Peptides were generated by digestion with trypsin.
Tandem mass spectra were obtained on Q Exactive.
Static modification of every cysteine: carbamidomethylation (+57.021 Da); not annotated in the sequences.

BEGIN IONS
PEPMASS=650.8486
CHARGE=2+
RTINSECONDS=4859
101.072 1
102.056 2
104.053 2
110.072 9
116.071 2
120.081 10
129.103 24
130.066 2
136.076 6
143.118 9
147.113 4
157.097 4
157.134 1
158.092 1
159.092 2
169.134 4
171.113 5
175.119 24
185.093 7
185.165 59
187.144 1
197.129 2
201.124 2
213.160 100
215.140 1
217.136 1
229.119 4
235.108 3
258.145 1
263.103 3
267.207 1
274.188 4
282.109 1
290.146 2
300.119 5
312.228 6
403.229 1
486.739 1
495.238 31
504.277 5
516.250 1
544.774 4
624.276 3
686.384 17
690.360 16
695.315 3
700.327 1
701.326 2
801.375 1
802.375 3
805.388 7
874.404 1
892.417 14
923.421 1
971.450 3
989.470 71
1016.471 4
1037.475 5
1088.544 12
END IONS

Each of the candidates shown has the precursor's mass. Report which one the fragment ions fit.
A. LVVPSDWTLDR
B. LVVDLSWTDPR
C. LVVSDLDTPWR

Best fit: A
The b and y ion matches total 13 for A, 7 for B and 7 for C.

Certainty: high
Ions assigned: 175.12 y1, 290.15 y2, 403.23 y3, 504.28 y4, 690.36 y5, 805.39 y6, 892.42 y7, 989.47 y8, 495.24 y8(2+), 1088.54 y9, 544.77 y9(2+), 213.16 b2, 312.23 b3, 158.09 y1-NH3, 874.40 y7-H2O, 971.45 y8-H2O, 185.17 a2, 157.10 int. PS-CO, 169.13 int. VP-CO, 185.09 int. PS, 187.14 int. TL-CO, 197.13 int. VP, 201.12 int. LD-CO, 215.14 int. TL, 229.12 int. LD, 282.11 int. PSD-H2O, 300.12 int. PSD, 516.25 int. DWTL, 700.33 int. PSDWTL, 159.09 immonium W